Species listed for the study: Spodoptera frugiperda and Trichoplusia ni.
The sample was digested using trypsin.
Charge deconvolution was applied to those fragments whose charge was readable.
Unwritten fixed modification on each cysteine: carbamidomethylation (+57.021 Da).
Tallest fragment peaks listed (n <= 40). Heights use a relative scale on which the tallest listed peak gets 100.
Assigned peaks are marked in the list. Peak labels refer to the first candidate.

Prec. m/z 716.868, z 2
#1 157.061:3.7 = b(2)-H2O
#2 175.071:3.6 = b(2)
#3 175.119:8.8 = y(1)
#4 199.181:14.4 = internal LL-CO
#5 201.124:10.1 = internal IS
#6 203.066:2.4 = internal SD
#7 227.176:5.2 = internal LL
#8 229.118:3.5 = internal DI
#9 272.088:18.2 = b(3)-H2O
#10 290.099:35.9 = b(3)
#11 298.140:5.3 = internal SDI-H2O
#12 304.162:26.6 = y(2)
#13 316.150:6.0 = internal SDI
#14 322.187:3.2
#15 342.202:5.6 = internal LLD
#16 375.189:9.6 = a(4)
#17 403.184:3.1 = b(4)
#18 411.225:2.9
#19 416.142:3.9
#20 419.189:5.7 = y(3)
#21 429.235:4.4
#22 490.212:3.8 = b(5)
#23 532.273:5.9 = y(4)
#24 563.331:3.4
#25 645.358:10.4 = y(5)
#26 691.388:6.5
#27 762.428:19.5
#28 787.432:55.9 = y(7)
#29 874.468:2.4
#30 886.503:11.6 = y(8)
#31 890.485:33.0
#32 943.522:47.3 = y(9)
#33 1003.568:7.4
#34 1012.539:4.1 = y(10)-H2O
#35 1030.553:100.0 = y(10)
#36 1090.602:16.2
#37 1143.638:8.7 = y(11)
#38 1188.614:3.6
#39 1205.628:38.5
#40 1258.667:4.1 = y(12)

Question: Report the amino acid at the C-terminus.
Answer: Arginine, i.e. R.

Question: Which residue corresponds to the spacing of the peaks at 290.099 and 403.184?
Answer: That is a gap of 113.085, so it matches leucine or isoleucine (L/I) (residue mass 113.084).

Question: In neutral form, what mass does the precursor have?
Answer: 1431.721 Da, the result of (m/z minus 1.00728) times 2.

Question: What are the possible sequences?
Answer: SSDISGVAALLDER (very strong)